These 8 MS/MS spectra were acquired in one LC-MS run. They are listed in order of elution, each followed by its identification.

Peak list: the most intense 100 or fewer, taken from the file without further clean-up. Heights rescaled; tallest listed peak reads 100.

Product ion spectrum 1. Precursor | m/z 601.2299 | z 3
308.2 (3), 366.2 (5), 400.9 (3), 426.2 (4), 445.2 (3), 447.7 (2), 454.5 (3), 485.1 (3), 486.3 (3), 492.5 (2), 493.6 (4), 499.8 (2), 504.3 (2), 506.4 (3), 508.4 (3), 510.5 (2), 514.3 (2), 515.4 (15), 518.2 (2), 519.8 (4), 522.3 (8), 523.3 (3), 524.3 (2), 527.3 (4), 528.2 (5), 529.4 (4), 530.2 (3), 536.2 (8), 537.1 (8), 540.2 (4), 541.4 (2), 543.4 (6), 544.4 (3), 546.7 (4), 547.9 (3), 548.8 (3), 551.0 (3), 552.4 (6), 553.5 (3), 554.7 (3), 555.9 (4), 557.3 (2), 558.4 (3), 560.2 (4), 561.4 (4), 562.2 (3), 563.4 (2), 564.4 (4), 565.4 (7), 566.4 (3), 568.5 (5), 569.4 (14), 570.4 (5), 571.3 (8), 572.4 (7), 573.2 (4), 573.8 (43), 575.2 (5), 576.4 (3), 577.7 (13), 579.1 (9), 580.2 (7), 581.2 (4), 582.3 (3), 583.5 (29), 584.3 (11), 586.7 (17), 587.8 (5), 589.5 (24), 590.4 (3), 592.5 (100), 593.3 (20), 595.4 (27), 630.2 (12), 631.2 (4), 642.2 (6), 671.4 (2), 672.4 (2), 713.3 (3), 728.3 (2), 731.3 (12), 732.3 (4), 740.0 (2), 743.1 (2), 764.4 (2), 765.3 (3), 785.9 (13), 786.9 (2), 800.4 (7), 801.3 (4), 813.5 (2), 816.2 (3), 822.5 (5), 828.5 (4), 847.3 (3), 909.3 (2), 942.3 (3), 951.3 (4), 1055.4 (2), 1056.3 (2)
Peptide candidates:
#1 ASC(+57.02)RC(+57.02)ESGYTGQHC(+57.02)E [99%]
Identified fragments:
y(3)	445.2
y(14)+++ or b(10)-H2O++	577.7
b(10)++	586.7
p-H2O+++	595.4
y(5)	630.2
y(5) isotope	631.2
y(6)	731.3
y(6) isotope	732.3
y(8)	951.3

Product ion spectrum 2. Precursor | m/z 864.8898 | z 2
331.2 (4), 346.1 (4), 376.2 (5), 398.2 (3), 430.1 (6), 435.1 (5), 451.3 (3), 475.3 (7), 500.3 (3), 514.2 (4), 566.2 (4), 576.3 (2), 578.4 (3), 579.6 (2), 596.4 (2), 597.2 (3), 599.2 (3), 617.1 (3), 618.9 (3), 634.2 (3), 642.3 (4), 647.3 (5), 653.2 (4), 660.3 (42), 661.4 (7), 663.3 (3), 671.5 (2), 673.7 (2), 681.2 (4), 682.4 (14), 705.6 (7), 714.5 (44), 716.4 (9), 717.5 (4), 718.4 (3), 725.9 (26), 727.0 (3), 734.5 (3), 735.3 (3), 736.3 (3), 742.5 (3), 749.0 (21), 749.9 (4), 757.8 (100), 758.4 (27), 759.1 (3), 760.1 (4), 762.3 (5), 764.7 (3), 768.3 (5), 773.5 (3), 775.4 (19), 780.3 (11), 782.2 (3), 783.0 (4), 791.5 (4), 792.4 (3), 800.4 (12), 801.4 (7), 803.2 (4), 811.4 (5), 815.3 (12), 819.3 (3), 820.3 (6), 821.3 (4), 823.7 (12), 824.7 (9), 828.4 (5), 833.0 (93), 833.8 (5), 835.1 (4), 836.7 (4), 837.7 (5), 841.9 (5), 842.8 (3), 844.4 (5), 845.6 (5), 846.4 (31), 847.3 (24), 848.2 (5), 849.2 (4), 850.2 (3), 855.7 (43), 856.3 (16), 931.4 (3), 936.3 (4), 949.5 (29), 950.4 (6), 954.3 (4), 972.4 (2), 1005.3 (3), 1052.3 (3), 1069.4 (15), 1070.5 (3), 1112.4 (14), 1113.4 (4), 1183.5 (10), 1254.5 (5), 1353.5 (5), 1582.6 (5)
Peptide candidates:
#1 VDSPM(+15.99)AYSSN(+0.98)GKVNDK [99%]
Identified fragments:
y(3)	376.2
b(6)-H2O	599.2
b(6)	617.1
y(6)-H2O	642.3
y(6)	660.3
y(6) isotope	661.4
y(13)++	714.5
y(14)-H2O++	749.0
y(14)++	757.8
y(7)-NH3	758.4
b(7)-H2O	762.3
y(7)	775.4
b(7)	780.3
y(15)++	815.3
y(8)-H2O	844.4
p-H2O++	855.7
y(9)-H2O	931.4
b(9)-H2O	936.3
y(9)	949.5
y(9) isotope	950.4
b(9)	954.3
b(10)-NH3	1052.3
b(10)	1069.4
b(10) isotope	1070.5
y(10)	1112.4
y(10) isotope	1113.4
y(11)	1183.5
b(12)	1254.5
b(13)	1353.5
b(15)	1582.6

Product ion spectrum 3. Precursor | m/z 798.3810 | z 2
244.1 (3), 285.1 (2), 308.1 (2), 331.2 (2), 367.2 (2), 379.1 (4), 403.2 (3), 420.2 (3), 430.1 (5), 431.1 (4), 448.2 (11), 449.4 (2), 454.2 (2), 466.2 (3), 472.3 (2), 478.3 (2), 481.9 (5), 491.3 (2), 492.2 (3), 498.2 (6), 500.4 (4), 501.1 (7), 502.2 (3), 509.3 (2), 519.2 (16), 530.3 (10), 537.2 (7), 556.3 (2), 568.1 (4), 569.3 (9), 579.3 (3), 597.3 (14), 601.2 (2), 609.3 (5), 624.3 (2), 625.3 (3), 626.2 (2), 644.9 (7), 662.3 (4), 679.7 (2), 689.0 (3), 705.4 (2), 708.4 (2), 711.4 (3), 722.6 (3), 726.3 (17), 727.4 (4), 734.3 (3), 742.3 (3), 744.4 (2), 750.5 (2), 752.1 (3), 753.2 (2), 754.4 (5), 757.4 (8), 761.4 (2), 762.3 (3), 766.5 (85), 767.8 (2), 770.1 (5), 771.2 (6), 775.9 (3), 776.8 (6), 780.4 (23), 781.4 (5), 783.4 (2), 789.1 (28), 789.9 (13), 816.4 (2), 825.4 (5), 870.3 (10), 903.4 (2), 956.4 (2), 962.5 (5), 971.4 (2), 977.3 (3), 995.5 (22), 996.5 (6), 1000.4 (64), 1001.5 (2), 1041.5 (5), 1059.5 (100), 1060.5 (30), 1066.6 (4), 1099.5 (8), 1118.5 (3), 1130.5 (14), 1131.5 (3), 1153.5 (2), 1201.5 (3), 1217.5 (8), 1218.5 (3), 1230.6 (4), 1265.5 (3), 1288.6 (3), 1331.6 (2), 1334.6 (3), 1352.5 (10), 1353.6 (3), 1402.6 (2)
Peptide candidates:
#1 SGYASAPHVTM(+15.99)FSPK [99%]
Identified fragments:
y(2)	244.1
b(3)	308.1
y(3)	331.2
b(4)	379.1
b(5)-H2O	448.2
b(5)-H2O isotope	449.4
b(5)	466.2
y(4)	478.3
a(6)	509.3
b(6)-H2O	519.2
y(9)++	530.3
b(6)	537.2
y(5)	625.3
y(6)	726.3
y(6) isotope	727.4
b(8)	771.2
p-H2O++	789.1
y(7)	825.4
b(9)	870.3
b(10)	971.4
y(9)-H2O	1041.5
y(9)	1059.5
y(9) isotope	1060.5
b(11)	1118.5
y(10)	1130.5
y(10) isotope	1131.5
y(11)	1217.5
y(11) isotope	1218.5
b(12)	1265.5
y(12)	1288.6
b(13)-H2O	1334.6
b(13)	1352.5
b(13) isotope	1353.6

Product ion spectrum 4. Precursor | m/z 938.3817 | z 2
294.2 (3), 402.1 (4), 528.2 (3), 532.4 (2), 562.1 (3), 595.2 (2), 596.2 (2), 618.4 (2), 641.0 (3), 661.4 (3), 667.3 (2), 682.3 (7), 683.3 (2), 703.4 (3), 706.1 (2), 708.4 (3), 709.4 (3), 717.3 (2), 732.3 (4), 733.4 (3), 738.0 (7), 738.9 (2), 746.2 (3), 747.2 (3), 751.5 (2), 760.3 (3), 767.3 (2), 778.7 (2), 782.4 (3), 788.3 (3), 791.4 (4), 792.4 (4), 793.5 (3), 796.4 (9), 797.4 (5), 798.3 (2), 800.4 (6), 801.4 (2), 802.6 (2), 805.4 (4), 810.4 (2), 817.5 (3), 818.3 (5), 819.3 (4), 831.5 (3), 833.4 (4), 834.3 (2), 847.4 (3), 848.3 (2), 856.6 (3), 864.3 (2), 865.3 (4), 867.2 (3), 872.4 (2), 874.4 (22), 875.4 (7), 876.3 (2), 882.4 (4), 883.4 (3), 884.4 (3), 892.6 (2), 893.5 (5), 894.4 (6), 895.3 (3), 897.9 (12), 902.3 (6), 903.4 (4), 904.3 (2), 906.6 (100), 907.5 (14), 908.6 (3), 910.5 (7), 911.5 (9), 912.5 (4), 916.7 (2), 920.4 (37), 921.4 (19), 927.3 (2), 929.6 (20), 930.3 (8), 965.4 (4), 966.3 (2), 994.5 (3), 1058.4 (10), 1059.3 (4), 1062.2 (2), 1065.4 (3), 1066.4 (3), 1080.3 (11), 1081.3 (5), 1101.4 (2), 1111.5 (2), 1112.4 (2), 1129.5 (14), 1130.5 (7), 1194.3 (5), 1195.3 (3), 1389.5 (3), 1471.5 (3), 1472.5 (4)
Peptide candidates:
#1 C(+39.99)EEC(+57.02)GKAFNDSSTLM(+15.99)K [90%]
Identified fragments:
y(2)	294.2
b(3)	402.1
b(4)	562.1
y(5)	595.2
y(6)	682.3
y(6) isotope	683.3
b(7)-H2O	800.4
b(7)	818.3
y(8)-H2O	893.5
y(8)-NH3	894.4
y(8)-NH3 isotope	895.3
y(8)	911.5
y(8) isotope	912.5
p-H2O++	929.6
b(8)	965.4
b(8) isotope	966.3
y(9)	1058.4
y(9) isotope	1059.3
y(10)-H2O	1111.5
y(10)-NH3	1112.4
y(10)	1129.5
y(10) isotope	1130.5
b(10)	1194.3
b(10) isotope	1195.3

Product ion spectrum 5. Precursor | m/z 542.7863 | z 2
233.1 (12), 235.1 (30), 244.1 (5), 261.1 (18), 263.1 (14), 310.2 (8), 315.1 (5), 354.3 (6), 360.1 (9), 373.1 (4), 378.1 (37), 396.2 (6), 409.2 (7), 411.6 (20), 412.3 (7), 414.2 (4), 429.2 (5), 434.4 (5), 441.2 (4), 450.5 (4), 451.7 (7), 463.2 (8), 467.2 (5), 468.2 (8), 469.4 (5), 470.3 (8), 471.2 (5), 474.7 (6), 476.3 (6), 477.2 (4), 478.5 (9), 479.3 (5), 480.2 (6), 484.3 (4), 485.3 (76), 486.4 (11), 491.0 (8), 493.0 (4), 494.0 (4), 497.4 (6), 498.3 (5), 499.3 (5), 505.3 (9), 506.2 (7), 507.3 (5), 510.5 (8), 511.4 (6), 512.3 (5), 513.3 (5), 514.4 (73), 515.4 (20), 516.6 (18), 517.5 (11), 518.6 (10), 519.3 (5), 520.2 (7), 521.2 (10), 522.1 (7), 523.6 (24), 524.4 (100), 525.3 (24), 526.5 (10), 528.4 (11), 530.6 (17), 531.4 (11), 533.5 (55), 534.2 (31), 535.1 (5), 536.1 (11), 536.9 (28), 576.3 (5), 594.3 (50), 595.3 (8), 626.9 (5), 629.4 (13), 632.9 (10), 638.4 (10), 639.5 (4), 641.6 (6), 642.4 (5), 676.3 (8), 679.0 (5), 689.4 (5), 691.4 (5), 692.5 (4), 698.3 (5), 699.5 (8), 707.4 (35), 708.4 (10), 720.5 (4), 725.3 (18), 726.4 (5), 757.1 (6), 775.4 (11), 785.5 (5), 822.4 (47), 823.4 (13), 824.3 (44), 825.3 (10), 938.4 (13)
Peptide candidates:
#1 DFDIGKVYK [99%]
Identified fragments:
a(2)	235.1
b(2)	263.1
y(2)	310.2
b(3)-H2O	360.1
b(3)	378.1
y(3)	409.2
y(8)++	485.3
p-H2O++	533.5
y(5)	594.3
y(5) isotope	595.3
b(6)	676.3
y(6)	707.4
y(6) isotope	708.4
b(7)	775.4
y(7)	822.4
y(7) isotope	823.4
b(8)	938.4

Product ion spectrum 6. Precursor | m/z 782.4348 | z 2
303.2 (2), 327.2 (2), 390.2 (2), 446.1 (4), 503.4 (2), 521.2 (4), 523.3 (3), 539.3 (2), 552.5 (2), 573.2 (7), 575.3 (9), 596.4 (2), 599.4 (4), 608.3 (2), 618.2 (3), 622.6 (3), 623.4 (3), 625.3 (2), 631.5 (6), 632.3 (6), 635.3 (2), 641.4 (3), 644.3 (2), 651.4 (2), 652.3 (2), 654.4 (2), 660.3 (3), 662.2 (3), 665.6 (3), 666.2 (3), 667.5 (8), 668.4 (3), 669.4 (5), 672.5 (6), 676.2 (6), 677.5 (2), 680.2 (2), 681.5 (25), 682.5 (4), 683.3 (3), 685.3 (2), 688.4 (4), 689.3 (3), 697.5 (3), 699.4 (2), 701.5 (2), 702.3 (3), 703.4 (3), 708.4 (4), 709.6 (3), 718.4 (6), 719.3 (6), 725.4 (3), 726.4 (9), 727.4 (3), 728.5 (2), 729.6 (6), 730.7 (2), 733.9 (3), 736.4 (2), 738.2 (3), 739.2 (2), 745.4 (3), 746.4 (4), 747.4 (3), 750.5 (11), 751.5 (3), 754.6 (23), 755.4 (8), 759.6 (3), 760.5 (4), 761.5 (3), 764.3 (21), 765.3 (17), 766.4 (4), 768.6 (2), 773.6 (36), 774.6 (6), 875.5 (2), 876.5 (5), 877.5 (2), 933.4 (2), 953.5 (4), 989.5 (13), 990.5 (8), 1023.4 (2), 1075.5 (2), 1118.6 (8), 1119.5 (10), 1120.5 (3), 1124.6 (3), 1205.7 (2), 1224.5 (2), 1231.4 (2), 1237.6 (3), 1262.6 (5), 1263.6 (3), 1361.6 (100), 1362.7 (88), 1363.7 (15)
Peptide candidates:
#1 LLIYKASSLESGVPS [99%]
Identified fragments:
y(5)	446.1
b(4)	503.4
y(6)	575.3
b(5)	631.5
b(13)++	681.5
b(6)-NH3	685.3
y(7)	688.4
b(6)	702.3
y(14)++	726.4
p-H2O++	773.6
b(8)	876.5
b(8) isotope	877.5
y(10)	933.4
b(9)	989.5
b(9) isotope	990.5
b(10)	1118.6
b(11)	1205.7
y(12)	1224.5
b(12)	1262.6
b(12) isotope	1263.6
b(13)	1361.6
b(13) isotope	1362.7

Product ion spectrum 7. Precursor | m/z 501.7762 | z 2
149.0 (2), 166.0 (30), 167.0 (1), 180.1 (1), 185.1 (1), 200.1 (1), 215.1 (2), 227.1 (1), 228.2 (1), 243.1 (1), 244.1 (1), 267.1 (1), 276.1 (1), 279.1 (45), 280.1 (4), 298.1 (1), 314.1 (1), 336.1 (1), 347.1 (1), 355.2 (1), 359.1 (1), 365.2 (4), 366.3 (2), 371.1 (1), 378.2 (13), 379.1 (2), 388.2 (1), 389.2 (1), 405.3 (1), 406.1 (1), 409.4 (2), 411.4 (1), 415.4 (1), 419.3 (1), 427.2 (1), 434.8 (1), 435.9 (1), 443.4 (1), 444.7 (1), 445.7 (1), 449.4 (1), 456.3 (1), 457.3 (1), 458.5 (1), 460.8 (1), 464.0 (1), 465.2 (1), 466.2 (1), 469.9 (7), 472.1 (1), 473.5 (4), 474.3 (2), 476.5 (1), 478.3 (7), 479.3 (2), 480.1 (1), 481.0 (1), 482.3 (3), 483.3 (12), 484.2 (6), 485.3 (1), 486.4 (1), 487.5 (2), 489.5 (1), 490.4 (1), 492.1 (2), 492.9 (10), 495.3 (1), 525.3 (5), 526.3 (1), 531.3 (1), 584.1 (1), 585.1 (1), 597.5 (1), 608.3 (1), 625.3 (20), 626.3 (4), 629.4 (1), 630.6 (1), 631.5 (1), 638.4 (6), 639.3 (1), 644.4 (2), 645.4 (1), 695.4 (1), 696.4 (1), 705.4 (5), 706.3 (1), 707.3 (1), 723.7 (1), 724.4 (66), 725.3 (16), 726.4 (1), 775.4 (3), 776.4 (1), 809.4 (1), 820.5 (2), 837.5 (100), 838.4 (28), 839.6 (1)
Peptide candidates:
#1 NLHIFVIM(+15.99) [99%]
Identified fragments:
y(1)	166.0
y(2)	279.1
b(3)	365.2
y(3)	378.2
y(3) isotope	379.1
b(4)	478.3
b(4) isotope	479.3
p-H2O++	492.9
y(4)	525.3
y(4) isotope	526.3
b(5)	625.3
b(5) isotope	626.3
y(5)	638.4
y(5) isotope	639.3
b(6)	724.4
b(6) isotope	725.3
y(6)	775.4
y(6) isotope	776.4
b(7)	837.5
b(7) isotope	838.4

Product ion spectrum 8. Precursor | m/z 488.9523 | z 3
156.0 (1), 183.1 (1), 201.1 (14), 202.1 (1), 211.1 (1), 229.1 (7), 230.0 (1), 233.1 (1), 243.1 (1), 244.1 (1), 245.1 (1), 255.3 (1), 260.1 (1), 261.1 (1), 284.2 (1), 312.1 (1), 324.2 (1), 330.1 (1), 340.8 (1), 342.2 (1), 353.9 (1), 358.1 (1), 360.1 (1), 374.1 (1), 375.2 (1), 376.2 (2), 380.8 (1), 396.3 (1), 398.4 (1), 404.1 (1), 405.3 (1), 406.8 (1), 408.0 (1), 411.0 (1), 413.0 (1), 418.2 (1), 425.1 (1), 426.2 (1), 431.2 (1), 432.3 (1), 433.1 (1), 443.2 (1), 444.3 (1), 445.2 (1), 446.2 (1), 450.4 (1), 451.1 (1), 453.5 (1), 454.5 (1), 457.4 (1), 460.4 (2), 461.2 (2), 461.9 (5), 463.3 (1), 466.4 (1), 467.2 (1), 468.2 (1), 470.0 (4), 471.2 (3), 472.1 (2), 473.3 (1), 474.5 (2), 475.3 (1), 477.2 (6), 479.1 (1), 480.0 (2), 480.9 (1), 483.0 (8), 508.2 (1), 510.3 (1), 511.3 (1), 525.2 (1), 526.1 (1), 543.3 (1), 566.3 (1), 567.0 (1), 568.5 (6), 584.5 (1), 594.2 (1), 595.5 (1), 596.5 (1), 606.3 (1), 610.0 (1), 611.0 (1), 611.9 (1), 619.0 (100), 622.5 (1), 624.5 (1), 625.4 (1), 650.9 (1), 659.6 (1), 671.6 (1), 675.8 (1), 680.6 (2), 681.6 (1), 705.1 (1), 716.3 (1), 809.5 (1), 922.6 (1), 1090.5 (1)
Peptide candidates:
#1 DITNVLEGIHLIK [90%]
Identified fragments:
a(2)	201.1
b(2)	229.1
y(8)++	461.9
p-H2O+++	483.0
y(10)++	568.5
y(11)++	619.0
y(6)	680.6
y(6) isotope	681.6

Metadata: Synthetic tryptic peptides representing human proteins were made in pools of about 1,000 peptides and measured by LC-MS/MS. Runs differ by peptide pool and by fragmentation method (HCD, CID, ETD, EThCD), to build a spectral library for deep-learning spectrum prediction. MS2 spectra: CID, acquired on Orbitrap Fusion ETD. The fragment scans are low resolution (about ±0.5 m/z). Material: synthetic peptides.